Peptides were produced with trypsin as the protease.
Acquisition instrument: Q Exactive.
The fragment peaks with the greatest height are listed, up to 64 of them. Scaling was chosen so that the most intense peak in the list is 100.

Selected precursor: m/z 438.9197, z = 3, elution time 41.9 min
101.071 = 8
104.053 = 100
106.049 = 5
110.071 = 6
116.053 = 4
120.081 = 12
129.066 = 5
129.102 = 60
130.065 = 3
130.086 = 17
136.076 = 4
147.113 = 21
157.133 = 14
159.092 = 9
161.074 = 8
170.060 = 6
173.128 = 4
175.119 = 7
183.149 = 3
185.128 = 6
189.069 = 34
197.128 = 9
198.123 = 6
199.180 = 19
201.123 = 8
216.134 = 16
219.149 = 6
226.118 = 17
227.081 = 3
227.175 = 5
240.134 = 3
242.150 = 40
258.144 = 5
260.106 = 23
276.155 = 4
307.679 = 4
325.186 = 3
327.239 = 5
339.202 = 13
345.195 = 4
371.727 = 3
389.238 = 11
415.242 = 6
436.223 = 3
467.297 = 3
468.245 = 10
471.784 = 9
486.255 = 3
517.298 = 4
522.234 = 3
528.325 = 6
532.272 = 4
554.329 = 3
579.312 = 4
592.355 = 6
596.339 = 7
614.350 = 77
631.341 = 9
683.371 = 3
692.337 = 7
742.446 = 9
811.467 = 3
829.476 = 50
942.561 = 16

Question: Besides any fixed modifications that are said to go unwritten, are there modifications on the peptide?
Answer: The answer is no.

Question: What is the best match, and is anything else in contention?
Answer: MGALISKPQLEK
Confidence: very high

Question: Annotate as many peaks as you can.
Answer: 101.071 [immonium Q]; 104.053 [immonium M]; 129.066 [int. GA]; 129.102 [y1-18]; 130.086 [y1-17]; 147.113 [y1]; 157.133 [int. AL-28]; 161.074 [a2]; 173.128 [int. IS-28]; 185.128 [int. AL]; 189.069 [b2]; 198.123 [int. PQ-28]; 199.180 [int. LI-28]; 201.123 [int. IS]; 216.134 [int. SK]; 226.118 [int. PQ]; 227.175 [int. LI]; 242.150 [int. QL]; 258.144 [y2-18]; 260.106 [b3]; 276.155 [y2]; 307.679 [y5^2]; 339.202 [int. PQL]; 371.727 [y6^2]; 389.238 [y3]; 415.242 [y7^2]; 467.297 [int. KPQL]; 468.245 [int. PQLE]; 471.784 [y8^2]; 517.298 [y4]; 528.325 [y9^2]; 592.355 [y11^2]; 596.339 [y5-18]; 614.350 [y5]; 742.446 [y6]; 811.467 [y7-18]; 829.476 [y7]; 942.561 [y8]